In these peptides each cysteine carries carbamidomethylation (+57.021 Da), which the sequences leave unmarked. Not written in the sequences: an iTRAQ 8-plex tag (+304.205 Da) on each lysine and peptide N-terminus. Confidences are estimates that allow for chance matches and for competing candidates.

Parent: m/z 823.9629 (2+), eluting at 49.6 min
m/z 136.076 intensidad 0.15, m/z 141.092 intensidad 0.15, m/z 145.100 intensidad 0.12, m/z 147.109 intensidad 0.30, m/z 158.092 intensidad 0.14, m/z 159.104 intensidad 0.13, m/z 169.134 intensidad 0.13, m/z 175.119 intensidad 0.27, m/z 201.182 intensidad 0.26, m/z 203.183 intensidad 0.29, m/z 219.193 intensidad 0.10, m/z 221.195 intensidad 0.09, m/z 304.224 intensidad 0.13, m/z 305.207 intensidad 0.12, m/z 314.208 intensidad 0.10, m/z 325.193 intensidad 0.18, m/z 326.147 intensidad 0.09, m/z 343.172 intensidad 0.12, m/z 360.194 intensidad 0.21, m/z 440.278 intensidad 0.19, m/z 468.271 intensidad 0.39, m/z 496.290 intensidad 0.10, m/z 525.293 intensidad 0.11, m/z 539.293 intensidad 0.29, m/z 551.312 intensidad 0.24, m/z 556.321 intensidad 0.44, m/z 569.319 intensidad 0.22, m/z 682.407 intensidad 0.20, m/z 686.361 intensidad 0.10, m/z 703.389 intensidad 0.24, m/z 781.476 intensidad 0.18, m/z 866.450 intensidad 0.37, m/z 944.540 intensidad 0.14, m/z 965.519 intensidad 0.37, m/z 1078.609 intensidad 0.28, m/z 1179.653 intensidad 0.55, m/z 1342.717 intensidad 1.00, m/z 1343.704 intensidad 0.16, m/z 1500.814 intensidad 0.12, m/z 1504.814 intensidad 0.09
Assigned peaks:
- 136.076: imm. Y
- 158.092: y1-NH3
- 175.119: y1
- 314.208: int TIV
- 343.172: y3-NH3
- 360.194: y3
- 440.278: a1
- 468.271: b1
- 539.293: y5-NH3
- 551.312: b2-H2O
- 556.321: y5
- 569.319: b2
- 682.407: b3
- 686.361: y6-NH3
- 703.389: y6
- 781.476: b4
- 866.450: y7
- 944.540: b5
- 965.519: y8
- 1078.609: y9
- 1179.653: y10
Plausible peptides:
1. YTIVYFPVQGR (confident)
Calculated mass: 1645.9135 Da | Mass error: -1.4 ppm | Backbone bonds with an ion: 8 of 10 | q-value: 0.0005 | Specificity: one end was not made by the enzyme | Residues the ladder does not order: P7-V8, Q9-G10

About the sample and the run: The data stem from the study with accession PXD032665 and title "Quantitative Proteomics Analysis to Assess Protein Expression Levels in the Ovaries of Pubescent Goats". The sample material stems from Capra hircus. Conditions of this sample: strain: Anhui white goat; material: ovary; itraq mix: prepubertal and pubertal ovaries. Digestion protease: trypsin. The instrument used was Q Exactive HF.